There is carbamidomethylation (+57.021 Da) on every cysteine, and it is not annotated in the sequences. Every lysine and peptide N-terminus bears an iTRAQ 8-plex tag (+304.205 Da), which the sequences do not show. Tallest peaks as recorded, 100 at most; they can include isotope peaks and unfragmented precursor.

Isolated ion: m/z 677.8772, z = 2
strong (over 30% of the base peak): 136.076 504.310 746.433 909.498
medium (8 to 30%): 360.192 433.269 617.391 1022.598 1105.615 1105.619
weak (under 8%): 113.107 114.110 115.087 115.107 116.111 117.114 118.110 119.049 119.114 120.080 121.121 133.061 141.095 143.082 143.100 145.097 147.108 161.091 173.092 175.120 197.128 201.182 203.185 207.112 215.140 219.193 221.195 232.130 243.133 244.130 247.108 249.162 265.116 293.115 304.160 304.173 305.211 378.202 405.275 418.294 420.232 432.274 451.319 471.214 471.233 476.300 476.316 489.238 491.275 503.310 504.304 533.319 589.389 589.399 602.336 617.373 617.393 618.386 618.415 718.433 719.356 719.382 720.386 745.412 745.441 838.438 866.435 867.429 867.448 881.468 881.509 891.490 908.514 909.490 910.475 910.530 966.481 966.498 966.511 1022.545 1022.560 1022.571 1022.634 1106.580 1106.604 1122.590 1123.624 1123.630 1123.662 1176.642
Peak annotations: 113.107 reporter ion, 114.110 reporter ion, 115.107 reporter ion, 116.111 reporter ion, 117.114 reporter ion, 118.110 reporter ion, 119.114 reporter ion, 121.121 reporter ion, 136.076 Y immonium, 143.082 y2-H2O, 145.097 internal TA-CO, 161.091 y2, 173.092 internal TA, 197.128 internal IT-H2O, 215.140 internal IT, 232.130 y3, 243.133 internal IE, 244.130 internal TAA, 265.116 internal EY-CO, 293.115 internal EY, 305.211 intact tag, 360.192 internal YIT-H2O, 378.202 internal YIT, 405.275 a1, 433.269 b1, 476.316 a2, 504.310 b2, 589.399 a3, 617.393 b3, 746.433 b4, 881.509 a5, 891.490 b5-H2O, 909.498 b5, 1022.571 b6, 1105.619 b7-H2O, 1106.604 b7-NH3, 1123.630 b7, 1176.642 b8-H2O
ID: QAIEYITAAA (confidence 99%)
Elemental formula: C54[13C]7H99N14[15N]O19
Share of listed intensity explained: 66%
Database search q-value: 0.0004
Taxon: Arachis hypogaea
Observed mass: 1353.740 Da
Order not shown by the fragments: none

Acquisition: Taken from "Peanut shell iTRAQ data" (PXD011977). Taxonomy: Arachis hypogaea. Experimental condition: run type: fraction series; material: shell; extract: high-pH reversed-phase peptide fraction; itraq channels: mixed treatment conditions. The sample was digested using trypsin. Run on TripleTOF 5600.